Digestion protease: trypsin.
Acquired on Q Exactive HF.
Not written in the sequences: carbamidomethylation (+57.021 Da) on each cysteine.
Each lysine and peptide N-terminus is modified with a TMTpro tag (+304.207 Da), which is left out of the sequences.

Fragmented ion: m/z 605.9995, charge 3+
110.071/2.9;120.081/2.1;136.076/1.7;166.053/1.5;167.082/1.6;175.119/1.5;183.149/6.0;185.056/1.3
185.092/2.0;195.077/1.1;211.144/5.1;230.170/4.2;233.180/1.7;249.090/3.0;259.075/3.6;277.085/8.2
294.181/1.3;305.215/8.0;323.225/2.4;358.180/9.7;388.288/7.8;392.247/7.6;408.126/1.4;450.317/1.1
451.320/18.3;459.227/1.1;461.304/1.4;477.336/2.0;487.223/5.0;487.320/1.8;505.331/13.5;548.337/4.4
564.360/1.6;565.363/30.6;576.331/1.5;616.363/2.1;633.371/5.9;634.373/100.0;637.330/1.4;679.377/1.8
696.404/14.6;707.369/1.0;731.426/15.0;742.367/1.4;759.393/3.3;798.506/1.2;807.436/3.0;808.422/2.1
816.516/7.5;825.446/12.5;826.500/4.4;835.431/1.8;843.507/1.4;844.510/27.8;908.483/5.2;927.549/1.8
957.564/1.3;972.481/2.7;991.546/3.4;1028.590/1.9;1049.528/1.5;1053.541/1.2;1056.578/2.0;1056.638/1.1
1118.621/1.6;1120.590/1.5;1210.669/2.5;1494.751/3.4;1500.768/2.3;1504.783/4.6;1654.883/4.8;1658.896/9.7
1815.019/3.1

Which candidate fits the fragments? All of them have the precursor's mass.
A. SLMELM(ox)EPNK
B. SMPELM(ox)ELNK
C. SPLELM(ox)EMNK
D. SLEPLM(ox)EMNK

Option D, SLEPLM(ox)EMNK. Matched b and y ions stand at 4 for A, 3 for B, 10 for C and 12 for D.

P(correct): 99%
Annotation: 634.373 is b3, 565.363 is y2, 844.510 is b5, 451.320 is y1, 731.426 is b4, 696.404 is y3, 505.331 is b2, 825.446 is y4, 358.180 is internal PLM(ox), 277.085 is internal M(ox)E, 305.215 is cleaved tag, 392.247 is b1, 816.516 is a5, 183.149 is internal PL-CO, 908.483 is y5-CH4SO, 211.144 is internal PL, 487.223 is internal EPLM(ox), 548.337 is y2-NH3, 826.500 is b5-H2O, 259.075 is internal M(ox)E-H2O, 991.546 is b6, 249.090 is internal M(ox)E-CO, 807.436 is y4-H2O, 972.481 is y5, 616.363 is b3-H2O, 808.422 is y4-NH3, 477.336 is a2, 927.549 is b6-CH4SO, 679.377 is y3-NH3, 487.320 is b2-H2O, 1118.621 is y7-CH4SO, 1120.590 is b7, 408.126 is internal M(ox)EM